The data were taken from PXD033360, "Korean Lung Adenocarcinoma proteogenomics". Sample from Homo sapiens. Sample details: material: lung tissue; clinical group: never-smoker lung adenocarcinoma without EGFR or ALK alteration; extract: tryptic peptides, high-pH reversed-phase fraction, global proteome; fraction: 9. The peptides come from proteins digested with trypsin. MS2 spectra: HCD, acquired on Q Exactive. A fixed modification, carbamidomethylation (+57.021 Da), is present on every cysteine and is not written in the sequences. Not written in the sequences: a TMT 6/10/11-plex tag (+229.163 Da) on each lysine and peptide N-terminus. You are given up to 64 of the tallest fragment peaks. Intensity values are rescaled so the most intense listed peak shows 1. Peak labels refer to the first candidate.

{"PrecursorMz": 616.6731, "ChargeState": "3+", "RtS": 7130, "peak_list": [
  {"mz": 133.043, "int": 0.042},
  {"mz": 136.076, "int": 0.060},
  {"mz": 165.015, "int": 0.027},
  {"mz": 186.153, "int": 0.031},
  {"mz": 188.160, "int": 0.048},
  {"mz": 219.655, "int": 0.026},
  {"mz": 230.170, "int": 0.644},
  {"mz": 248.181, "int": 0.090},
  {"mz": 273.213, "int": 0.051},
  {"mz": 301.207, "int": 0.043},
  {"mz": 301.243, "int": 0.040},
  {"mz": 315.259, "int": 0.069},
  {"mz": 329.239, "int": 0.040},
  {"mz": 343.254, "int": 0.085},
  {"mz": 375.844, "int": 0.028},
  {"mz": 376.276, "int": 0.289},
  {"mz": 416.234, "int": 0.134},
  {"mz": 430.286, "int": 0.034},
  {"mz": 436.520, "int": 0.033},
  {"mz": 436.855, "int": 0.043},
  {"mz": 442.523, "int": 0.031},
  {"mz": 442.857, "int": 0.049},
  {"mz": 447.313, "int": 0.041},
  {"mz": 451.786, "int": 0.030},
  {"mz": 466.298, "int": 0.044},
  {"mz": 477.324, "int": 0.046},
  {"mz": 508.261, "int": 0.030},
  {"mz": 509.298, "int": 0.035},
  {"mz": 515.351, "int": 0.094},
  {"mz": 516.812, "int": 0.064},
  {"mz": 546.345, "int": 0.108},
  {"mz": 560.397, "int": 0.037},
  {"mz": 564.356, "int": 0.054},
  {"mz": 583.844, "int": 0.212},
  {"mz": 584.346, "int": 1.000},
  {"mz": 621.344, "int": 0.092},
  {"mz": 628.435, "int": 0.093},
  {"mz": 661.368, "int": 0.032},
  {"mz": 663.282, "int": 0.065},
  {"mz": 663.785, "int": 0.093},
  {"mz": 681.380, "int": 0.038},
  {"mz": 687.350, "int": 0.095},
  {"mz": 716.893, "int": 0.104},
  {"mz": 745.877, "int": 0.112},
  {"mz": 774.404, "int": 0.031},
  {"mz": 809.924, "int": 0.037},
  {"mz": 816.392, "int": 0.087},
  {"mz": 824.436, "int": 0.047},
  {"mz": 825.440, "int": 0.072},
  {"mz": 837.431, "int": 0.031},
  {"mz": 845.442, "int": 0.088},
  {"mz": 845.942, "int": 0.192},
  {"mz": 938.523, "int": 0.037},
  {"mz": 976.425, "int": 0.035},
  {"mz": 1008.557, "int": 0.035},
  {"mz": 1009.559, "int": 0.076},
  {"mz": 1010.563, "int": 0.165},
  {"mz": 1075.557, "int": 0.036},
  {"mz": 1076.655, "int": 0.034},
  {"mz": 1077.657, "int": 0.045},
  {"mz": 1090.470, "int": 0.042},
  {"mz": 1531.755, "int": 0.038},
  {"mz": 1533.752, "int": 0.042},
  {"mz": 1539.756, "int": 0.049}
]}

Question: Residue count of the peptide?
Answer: The peptide is 12 residues long.

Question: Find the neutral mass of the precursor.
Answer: 1846.997 Da, where the mass equals 3 times (m/z − 1.00728).

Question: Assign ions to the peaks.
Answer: C(cam) immonium at 133.043, intact tag at 230.170, a1 at 273.213, b1 at 301.207, y1 at 376.276, b2 at 416.234, y2-NH3 at 515.351, y6^2+ at 516.812, y3-NH3 at 628.435, y9^2+ at 681.380, b5 at 687.350, y10^2+ at 716.893, y11^2+ at 774.404, b6 at 816.392, b7 at 976.425, b8 at 1090.470

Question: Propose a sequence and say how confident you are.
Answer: ADAEAECNILRK
Assignment confidence: near certain, 99%
Alternative assignments: none in contention

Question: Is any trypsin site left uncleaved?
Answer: Yes: after R11 (1 in all).

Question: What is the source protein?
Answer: SAGA-associated factor 29 (SGF29, Q96ES7), residues 68 to 79.